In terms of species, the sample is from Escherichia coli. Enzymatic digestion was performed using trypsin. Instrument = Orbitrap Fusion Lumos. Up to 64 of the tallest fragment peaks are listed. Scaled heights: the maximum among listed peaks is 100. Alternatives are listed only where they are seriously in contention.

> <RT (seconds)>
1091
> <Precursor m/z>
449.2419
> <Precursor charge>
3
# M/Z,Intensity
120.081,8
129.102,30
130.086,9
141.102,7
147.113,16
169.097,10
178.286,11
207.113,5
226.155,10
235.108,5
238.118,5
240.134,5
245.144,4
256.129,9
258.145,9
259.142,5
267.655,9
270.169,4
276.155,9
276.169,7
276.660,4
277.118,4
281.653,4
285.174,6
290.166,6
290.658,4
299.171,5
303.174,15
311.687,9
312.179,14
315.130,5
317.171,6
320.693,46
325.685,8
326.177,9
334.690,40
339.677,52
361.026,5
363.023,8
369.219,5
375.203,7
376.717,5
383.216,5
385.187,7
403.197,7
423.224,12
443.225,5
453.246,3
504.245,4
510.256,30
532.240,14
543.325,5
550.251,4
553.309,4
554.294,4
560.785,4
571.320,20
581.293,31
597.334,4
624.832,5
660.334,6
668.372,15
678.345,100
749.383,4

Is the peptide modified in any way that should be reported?
No, none to report.

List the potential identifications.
{"PKKNEAPASFEK": 0.99}

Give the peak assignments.
120.081 is imm. F | 129.102 is y1-18 | 130.086 is y1-17 | 141.102 is int AP-28 | 147.113 is y1 | 169.097 is int AP | 207.113 is int SF-28 | 226.155 is b2 | 235.108 is int SF | 238.118 is int PAS-18 | 240.134 is int APA | 256.129 is int PAS | 258.145 is y2-18 | 276.155 is y2 | 277.118 is int FE | 290.166 is b5-18^2 | 290.658 is b5-17^2 | 299.171 is b5^2 | 315.130 is int NEA | 325.685 is b6-18^2 | 326.177 is b6-17^2 | 334.690 is b6^2 | 339.677 is y6^2 | 383.216 is b7^2 | 403.197 is int PASF | 423.224 is y3 | 443.225 is int KNEA | 453.246 is b9-18^2 | 510.256 is y4 | 532.240 is int PASFE | 560.785 is y10^2 | 581.293 is y5 | 597.334 is b5 | 624.832 is y11^2 | 660.334 is y6-18 | 668.372 is b6 | 678.345 is y6 | 749.383 is y7

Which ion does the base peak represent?
m/z 678.345, ion y6, the last 6 residues (PASFEK), charge 1+.

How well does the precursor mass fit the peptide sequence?
The calculated m/z is 449.2419, so the error is +0.1 ppm.